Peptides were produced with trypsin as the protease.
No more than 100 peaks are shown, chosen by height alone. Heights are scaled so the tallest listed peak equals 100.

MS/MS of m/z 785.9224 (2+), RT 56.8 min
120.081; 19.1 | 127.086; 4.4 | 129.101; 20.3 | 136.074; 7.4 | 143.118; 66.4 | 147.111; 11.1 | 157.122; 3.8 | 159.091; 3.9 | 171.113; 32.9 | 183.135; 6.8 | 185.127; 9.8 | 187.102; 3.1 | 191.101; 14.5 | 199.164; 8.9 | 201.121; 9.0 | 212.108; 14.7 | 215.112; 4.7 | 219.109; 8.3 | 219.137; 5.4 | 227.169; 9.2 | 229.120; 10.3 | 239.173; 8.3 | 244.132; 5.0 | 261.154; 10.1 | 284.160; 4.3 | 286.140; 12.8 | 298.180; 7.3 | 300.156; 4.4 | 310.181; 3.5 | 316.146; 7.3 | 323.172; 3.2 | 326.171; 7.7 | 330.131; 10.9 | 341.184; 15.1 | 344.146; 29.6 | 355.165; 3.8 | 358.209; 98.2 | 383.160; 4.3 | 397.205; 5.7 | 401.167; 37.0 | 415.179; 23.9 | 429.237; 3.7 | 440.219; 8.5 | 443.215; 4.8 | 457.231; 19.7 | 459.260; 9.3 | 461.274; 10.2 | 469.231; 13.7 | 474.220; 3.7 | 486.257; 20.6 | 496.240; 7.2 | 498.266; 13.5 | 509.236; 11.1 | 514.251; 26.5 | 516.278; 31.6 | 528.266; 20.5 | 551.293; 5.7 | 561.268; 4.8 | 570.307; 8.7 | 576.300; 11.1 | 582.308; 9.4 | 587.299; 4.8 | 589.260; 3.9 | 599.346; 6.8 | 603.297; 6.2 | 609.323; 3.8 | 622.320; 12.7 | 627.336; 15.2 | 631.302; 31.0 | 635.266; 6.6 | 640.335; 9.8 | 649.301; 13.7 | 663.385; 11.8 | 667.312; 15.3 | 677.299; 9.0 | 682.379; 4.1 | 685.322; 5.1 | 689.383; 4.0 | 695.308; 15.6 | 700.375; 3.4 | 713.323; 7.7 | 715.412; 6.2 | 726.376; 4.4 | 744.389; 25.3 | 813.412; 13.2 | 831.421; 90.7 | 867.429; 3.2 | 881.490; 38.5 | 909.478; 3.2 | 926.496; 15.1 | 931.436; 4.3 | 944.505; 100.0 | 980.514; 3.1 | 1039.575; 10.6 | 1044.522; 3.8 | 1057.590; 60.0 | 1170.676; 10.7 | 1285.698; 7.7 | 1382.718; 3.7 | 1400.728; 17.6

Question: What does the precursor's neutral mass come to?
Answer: Evaluating 2 × (m/z − 1.00728) gives 1569.830 Da.

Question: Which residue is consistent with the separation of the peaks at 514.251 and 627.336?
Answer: The gap is 113.085, which matches leucine or isoleucine (L/I), residue mass 113.084.

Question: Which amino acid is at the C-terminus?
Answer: That is lysine (K).

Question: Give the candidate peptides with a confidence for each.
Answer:
1) AVDDLLLSLDGTPNK	99%

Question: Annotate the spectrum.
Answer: 129.101 [y1-H2O], 143.118 [a2], 147.111 [y1], 171.113 [b2], 229.120 [internal DL], 244.132 [y2-NH3], 261.154 [y2], 286.140 [b3], 330.131 [internal VDD], 341.184 [y3-NH3], 344.146 [internal DDL], 358.209 [y3], 383.160 [b4-H2O], 401.167 [b4], 429.237 [internal LSLD], 443.215 [internal VDDL], 457.231 [internal DDLL], 459.260 [y4], 486.257 [a5], 496.240 [b5-H2O], 498.266 [y5-H2O], 514.251 [b5], 516.278 [y5], 609.323 [b6-H2O], 627.336 [b6], 631.302 [y6], 726.376 [y7-H2O], 744.389 [y7], 813.412 [y8-H2O], 831.421 [y8], 926.496 [y9-H2O], 944.505 [y9], 1039.575 [y10-H2O], 1057.590 [y10], 1170.676 [y11], 1285.698 [y12], 1382.718 [y13-H2O], 1400.728 [y13]

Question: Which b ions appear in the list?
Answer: b2, b3, b4, b5 and b6.

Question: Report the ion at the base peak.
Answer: The ion observed at m/z 944.505 is y9. It represents the last 9 residues (LSLDGTPNK), charge 1+.

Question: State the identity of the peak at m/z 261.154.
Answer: Peak m/z 261.154 -> y2: the last 2 residues (NK), charge 1+.